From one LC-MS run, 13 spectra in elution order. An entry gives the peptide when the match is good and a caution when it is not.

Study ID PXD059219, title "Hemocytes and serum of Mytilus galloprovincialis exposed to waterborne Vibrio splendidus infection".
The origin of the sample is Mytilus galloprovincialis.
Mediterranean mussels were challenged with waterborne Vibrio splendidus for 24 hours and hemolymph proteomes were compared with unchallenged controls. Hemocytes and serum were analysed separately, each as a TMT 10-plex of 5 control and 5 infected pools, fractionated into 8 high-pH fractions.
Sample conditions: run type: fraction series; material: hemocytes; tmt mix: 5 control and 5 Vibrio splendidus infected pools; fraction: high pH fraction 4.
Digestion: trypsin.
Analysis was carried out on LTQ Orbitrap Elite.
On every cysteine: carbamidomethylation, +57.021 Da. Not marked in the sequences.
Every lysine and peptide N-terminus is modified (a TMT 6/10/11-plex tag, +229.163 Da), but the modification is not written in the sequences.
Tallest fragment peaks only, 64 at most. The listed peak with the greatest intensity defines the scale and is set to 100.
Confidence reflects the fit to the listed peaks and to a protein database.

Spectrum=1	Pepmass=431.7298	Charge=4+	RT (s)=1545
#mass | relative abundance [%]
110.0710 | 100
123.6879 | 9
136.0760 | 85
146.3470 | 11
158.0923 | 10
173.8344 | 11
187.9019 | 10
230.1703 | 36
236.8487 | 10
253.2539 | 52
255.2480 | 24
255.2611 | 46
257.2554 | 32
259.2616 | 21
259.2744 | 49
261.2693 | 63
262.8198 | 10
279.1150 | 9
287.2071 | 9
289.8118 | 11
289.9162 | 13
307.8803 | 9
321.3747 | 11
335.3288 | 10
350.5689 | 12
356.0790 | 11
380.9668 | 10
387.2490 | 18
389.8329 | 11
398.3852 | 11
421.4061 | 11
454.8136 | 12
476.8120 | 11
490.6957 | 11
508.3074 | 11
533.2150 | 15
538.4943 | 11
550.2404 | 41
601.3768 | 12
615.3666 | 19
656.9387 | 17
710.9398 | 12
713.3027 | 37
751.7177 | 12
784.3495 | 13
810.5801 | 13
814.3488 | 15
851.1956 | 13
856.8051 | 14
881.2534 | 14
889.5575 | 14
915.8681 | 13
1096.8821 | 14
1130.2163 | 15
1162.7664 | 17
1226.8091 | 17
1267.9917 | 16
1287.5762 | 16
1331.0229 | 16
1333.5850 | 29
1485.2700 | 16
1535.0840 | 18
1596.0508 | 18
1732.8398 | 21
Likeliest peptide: AKDHTYQCSR
Probability correct: 80%
Precursor neutral mass: 1722.890 Da
What each peak is: 110.0710: immonium H, 136.0760: immonium Y, 550.2404: y(4), 713.3027: y(5), 230.1703: tag ion, 387.2490: b(3)++, 533.2150: y(4)-NH3, 814.3488: y(6), 158.0923: y(1)-NH3

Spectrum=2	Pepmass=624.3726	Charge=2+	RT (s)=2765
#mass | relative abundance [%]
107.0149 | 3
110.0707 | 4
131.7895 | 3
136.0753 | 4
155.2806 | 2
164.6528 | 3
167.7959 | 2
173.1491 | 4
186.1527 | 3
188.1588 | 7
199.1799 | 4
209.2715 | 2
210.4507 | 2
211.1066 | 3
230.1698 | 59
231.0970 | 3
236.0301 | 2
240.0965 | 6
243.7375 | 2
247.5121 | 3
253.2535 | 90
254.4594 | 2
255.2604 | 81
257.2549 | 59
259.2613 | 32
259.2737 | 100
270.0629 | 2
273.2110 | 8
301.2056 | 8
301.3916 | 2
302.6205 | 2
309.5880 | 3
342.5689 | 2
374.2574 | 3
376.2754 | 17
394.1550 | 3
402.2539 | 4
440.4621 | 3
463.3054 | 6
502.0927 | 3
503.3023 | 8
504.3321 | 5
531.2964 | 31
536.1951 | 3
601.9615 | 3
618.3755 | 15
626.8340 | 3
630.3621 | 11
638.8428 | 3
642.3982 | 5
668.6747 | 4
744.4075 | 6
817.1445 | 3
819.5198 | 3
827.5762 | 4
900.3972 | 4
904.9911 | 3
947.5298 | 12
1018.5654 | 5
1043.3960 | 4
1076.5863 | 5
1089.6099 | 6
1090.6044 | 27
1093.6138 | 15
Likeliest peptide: ATEVNQK
Probability correct: 75%
Precursor neutral mass: 1246.731 Da
What each peak is: 230.1698: tag ion, 531.2964: b(3), 376.2754: y(1), 618.3755: y(3), 947.5298: y(6), 630.3621: b(4), 503.3023: a(3), 301.2056: b(1), 273.2110: a(1), 744.4075: b(5), 504.3321: y(2), 402.2539: b(2), 374.2574: a(2)

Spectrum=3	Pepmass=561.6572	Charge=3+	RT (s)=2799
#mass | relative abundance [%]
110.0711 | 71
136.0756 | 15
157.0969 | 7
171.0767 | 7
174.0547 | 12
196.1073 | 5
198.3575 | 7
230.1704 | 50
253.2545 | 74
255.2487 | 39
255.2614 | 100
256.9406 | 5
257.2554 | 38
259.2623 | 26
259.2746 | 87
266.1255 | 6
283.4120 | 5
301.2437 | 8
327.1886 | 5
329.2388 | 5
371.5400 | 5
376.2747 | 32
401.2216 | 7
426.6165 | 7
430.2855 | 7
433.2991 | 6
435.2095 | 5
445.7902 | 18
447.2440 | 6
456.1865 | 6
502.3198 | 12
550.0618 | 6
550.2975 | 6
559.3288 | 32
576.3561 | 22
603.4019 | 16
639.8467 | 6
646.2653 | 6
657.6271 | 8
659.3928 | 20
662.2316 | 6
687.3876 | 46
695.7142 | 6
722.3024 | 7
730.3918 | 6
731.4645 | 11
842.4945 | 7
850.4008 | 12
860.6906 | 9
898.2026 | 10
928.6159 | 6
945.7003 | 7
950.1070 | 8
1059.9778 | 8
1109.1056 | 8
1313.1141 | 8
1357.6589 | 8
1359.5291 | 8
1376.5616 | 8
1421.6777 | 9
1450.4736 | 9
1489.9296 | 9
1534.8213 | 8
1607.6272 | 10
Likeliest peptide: VTEQHQQNIK
Probability correct: 85%
PTMs: only the fixed ones | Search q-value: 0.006 | Precursor neutral mass: 1681.950 Da
What each peak is: 110.0711: immonium H, 230.1704: tag ion, 687.3876: b(4), 559.3288: b(3), 376.2747: y(1), 659.3928: a(4), 603.4019: y(3), 731.4645: y(4), 301.2437: a(1), 842.4945: y(5)-NH3, 430.2855: b(2), 329.2388: b(1)

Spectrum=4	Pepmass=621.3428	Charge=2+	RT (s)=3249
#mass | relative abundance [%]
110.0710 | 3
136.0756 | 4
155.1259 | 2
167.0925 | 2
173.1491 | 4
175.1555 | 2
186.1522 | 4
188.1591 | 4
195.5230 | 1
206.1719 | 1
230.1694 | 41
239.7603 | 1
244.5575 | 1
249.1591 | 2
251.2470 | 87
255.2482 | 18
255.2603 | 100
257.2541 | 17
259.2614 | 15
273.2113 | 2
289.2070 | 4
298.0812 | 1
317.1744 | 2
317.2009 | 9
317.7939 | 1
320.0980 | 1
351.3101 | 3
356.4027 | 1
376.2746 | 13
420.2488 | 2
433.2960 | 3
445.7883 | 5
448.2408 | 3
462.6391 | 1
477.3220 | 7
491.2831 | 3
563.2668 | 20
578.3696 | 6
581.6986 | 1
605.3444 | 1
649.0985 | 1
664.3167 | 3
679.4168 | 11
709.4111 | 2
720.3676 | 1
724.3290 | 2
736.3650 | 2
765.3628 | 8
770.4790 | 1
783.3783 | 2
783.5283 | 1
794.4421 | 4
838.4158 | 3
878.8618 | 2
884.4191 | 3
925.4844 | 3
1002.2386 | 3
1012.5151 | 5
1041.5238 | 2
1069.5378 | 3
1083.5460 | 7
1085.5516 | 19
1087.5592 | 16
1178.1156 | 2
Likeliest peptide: SMDTTTK
Probability correct: 95%
PTMs: only the fixed ones | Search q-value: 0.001 | Precursor neutral mass: 1240.671 Da
What each peak is: 230.1694: tag ion, 563.2668: b(3), 376.2746: y(1), 679.4168: y(4), 317.2009: b(1), 765.3628: b(5), 477.3220: y(2), 578.3696: y(3), 794.4421: y(5), 289.2070: a(1), 448.2408: b(2), 664.3167: b(4), 925.4844: y(6), 420.2488: a(2)

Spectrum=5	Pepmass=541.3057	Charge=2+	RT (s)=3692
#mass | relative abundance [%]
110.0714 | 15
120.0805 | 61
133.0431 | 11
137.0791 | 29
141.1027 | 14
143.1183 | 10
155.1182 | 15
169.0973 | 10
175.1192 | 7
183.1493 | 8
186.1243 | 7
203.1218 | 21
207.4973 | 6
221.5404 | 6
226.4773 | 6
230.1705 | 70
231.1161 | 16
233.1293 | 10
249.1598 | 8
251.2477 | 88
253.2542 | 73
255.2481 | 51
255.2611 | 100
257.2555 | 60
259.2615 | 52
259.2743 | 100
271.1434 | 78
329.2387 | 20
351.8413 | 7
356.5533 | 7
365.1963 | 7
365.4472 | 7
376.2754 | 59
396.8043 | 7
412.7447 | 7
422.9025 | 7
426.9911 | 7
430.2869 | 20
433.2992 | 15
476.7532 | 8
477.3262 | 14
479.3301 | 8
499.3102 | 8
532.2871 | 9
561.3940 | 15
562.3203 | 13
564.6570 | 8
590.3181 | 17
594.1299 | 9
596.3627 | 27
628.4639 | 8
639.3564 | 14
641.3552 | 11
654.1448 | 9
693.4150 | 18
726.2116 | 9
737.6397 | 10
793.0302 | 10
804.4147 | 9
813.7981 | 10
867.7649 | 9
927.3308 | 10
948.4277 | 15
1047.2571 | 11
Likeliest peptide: none found
Precursor neutral mass: 1080.597 Da

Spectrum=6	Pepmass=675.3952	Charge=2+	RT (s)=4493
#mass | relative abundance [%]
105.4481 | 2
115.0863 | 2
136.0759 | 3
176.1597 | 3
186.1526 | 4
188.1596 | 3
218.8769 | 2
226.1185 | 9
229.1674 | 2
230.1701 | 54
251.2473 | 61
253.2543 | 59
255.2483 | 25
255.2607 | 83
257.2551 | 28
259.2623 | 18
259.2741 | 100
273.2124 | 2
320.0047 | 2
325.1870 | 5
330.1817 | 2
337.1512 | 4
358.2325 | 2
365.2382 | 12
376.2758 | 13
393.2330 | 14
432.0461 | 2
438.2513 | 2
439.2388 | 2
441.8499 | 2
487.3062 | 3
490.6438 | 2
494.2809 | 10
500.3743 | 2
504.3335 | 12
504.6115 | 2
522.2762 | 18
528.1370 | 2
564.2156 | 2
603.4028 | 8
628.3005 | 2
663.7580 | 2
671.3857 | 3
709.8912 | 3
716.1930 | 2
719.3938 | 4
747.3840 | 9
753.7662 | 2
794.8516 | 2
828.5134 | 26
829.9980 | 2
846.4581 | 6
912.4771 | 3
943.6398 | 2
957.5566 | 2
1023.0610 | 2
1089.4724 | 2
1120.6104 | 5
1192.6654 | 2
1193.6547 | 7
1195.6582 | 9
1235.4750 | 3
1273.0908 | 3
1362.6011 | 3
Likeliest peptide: YEPQVQK
Probability correct: 75%
Precursor neutral mass: 1348.776 Da
What each peak is: 230.1701: tag ion, 828.5134: y(5), 522.2762: b(2), 393.2330: b(1), 376.2758: y(1), 365.2382: a(1), 504.3335: y(2), 494.2809: a(2), 747.3840: b(4), 603.4028: y(3), 846.4581: b(5), 325.1870: PQV internal, 719.3938: a(4), 136.0759: immonium Y, 487.3062: y(2)-NH3, 957.5566: y(6)

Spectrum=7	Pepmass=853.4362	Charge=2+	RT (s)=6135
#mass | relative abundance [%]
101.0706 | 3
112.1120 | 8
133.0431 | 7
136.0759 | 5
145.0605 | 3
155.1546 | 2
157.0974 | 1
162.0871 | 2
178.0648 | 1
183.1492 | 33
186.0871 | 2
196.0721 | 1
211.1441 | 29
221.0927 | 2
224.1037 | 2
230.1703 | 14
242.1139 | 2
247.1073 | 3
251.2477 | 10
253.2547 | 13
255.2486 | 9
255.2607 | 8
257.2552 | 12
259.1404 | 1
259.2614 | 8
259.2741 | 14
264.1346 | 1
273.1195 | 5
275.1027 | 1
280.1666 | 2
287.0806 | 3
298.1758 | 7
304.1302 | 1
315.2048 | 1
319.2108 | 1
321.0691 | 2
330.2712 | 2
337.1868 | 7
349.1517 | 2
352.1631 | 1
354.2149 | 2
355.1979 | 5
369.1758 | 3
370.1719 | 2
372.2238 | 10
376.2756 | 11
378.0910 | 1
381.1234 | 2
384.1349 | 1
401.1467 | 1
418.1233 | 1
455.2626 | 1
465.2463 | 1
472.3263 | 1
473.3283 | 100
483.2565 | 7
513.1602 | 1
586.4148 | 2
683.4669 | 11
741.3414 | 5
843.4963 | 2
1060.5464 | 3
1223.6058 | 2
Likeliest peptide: unassigned
Precursor neutral mass: 1704.858 Da

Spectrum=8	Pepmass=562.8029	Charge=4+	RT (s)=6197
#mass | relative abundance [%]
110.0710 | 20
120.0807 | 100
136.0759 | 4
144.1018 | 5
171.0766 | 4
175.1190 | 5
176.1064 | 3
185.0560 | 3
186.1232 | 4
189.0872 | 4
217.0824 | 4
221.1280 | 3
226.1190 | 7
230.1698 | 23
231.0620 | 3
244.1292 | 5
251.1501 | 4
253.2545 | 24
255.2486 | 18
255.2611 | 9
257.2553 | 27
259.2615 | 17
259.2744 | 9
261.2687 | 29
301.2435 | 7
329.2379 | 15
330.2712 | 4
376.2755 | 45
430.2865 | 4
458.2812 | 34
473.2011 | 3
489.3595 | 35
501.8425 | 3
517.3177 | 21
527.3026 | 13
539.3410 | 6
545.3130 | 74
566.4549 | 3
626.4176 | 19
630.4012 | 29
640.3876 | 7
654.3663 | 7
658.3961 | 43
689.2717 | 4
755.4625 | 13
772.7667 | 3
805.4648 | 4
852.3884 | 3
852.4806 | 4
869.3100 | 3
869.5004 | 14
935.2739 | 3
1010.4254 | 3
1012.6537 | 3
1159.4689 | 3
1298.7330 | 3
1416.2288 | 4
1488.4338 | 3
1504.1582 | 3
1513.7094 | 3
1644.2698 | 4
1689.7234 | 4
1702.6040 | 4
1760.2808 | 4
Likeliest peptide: no reliable match
Precursor neutral mass: 2247.182 Da

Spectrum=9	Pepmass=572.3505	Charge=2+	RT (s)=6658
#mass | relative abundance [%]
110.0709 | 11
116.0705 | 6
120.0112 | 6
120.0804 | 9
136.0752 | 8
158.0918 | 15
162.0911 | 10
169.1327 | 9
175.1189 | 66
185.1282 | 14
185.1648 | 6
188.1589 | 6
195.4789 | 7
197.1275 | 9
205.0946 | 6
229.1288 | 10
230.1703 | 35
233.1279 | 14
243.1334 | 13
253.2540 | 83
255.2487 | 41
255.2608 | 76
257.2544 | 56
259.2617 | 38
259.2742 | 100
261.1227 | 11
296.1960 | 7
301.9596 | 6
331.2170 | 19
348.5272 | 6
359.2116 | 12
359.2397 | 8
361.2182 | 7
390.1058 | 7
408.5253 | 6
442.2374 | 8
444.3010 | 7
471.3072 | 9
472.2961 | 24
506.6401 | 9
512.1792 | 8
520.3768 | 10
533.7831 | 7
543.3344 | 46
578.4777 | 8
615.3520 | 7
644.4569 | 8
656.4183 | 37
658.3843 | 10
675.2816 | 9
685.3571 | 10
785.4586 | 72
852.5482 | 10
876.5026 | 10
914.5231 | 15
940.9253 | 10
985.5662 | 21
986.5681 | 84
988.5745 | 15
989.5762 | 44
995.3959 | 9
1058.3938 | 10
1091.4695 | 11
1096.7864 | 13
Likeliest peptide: EIALELAR
Probability correct: 35%
Runners-up: EIALEIAR 35%
Precursor neutral mass: 1142.686 Da
What each peak is (first sequence): 785.4586: b(5), 175.1189: y(1), 543.3344: b(3), 656.4183: b(4), 230.1703: tag ion, 472.2961: b(2), 331.2170: a(1), 158.0918: y(1)-NH3, 359.2116: b(1), 229.1288: y(2)-NH3, 359.2397: y(3), 444.3010: a(2)

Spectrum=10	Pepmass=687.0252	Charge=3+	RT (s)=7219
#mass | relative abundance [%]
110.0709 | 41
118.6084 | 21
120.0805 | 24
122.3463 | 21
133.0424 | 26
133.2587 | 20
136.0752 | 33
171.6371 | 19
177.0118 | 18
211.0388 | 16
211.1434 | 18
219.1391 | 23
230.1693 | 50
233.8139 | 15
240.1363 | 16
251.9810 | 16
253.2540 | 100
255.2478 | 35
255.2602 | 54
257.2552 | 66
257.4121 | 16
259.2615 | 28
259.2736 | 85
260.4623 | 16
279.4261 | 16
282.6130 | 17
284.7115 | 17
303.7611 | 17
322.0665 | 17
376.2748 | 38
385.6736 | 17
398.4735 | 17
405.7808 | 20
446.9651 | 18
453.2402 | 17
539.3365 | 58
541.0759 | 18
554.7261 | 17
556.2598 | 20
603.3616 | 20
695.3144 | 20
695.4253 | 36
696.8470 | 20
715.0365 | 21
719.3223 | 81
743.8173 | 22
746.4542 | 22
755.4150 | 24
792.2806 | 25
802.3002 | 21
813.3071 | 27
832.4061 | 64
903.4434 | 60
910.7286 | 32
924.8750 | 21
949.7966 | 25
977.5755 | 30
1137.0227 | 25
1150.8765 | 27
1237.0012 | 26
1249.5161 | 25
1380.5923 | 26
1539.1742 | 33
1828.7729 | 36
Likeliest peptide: ECAELAITSCGVYK
Probability correct: 90%
PTMs: only the fixed ones | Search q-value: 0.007 | Precursor neutral mass: 2058.054 Da
What each peak is: 719.3223: b(4), 832.4061: b(5), 903.4434: b(6), 539.3365: y(2), 230.1693: tag ion, 376.2748: y(1), 695.4253: y(4), 136.0752: immonium Y, 133.0424: immonium C(cam)

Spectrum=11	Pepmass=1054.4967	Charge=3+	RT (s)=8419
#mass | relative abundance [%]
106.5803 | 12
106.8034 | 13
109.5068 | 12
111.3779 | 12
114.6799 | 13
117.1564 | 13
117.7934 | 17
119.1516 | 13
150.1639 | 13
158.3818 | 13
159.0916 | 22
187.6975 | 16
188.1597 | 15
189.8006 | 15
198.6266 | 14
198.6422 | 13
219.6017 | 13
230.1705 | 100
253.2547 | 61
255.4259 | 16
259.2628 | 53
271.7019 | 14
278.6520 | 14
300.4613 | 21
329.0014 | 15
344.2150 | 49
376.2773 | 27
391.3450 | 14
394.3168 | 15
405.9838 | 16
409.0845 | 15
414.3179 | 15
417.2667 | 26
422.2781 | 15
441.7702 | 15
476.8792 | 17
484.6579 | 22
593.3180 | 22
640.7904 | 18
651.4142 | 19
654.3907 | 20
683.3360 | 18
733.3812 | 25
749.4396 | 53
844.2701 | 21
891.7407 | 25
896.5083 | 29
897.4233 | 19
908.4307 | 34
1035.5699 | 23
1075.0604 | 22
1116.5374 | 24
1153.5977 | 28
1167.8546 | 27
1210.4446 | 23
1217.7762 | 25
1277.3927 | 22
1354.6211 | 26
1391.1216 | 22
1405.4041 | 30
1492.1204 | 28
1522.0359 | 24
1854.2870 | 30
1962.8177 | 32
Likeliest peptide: NTFSGGDWQEEERDQPCFPFEK
Probability correct: 85%
PTMs: only the fixed ones | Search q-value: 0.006 | Precursor neutral mass: 3160.468 Da
What each peak is: 230.1705: tag ion, 749.4396: y(4), 344.2150: b(1), 908.4307: b(7), 896.5083: y(5), 1153.5977: y(7), 376.2773: y(1), 417.2667: a(2), 159.0916: immonium W, 897.4233: y(12)-NH3++

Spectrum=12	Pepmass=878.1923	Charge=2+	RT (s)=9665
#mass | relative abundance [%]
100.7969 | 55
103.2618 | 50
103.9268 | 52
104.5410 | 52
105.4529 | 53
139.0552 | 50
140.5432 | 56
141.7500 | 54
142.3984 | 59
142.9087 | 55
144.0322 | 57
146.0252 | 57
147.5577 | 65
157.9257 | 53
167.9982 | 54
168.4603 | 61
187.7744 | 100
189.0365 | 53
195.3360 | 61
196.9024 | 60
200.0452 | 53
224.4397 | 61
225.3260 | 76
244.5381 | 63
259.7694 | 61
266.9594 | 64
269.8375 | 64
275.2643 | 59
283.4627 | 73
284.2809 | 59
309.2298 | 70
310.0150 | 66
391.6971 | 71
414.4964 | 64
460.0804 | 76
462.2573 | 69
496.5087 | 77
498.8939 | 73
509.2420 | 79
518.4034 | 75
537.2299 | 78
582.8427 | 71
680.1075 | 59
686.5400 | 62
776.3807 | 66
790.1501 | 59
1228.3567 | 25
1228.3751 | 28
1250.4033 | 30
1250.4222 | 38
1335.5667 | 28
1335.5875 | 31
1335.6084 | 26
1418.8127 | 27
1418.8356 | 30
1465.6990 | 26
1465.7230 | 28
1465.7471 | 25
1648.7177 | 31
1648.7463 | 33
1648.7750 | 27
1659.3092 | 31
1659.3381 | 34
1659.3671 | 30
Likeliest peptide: no confident match
Precursor neutral mass: 1754.370 Da

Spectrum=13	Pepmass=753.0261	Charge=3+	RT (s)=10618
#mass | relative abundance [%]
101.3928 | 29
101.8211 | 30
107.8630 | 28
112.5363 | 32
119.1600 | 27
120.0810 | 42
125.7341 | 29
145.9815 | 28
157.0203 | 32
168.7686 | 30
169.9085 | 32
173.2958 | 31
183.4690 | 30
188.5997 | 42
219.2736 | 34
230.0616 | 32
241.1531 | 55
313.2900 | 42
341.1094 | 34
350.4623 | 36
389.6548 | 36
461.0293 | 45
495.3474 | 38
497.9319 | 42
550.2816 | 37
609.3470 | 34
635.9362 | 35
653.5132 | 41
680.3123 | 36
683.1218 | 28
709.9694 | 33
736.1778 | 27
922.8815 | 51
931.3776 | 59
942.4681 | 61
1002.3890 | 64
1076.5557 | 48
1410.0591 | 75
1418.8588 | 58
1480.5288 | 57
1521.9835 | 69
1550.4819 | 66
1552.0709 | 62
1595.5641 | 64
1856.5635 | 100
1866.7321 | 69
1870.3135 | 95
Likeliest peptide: none found
Precursor neutral mass: 2256.056 Da